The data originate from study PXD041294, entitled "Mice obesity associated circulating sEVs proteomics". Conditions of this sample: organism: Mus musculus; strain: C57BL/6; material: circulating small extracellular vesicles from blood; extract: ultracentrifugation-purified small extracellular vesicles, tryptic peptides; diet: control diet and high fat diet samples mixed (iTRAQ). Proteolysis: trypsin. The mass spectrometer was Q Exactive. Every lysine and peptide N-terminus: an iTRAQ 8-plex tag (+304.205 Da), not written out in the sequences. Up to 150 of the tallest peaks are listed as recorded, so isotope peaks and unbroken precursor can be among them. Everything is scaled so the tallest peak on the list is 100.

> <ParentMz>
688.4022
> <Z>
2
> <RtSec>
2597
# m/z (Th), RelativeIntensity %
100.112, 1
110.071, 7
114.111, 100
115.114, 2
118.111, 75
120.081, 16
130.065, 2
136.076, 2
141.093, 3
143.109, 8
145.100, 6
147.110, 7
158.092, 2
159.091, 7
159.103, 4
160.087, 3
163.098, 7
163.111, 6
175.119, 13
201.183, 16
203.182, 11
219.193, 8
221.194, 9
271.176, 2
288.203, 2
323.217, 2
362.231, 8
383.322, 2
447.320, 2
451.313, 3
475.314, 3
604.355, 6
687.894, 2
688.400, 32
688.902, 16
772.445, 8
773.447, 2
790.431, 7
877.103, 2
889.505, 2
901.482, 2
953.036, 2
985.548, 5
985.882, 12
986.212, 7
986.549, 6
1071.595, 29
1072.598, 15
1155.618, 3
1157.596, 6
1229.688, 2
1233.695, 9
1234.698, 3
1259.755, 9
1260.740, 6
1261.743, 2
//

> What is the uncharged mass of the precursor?
Result 1374.790 Da; calc: (m/z − 1.00728) × 2.

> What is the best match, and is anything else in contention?
GLEWVAQIR
Estimated confidence: confident, 99%

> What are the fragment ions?
- 114.111: reporter
- 115.114: reporter
- 118.111: reporter
- 158.092: y1-NH3
- 159.091: imm(W)
- 175.119: y1
- 271.176: y2-NH3
- 288.203: y2
- 362.231: b1
- 447.320: a2
- 475.314: b2
- 604.355: b3
- 688.400: precursor²⁺
- 688.902: precursor²⁺ isotope
- 772.445: y6
- 773.447: y6 isotope
- 790.431: b4
- 889.505: b5
- 901.482: y7

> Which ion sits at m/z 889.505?
At m/z 889.505 the ion is b5, which denotes the first 5 residues (GLEWV), charge 1+.

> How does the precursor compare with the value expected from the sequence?
Expected m/z 688.4036; deviation -2.0 ppm.

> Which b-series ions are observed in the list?
b1, b2, b3, b4 and b5.

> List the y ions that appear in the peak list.
y1, y2, y6 and y7.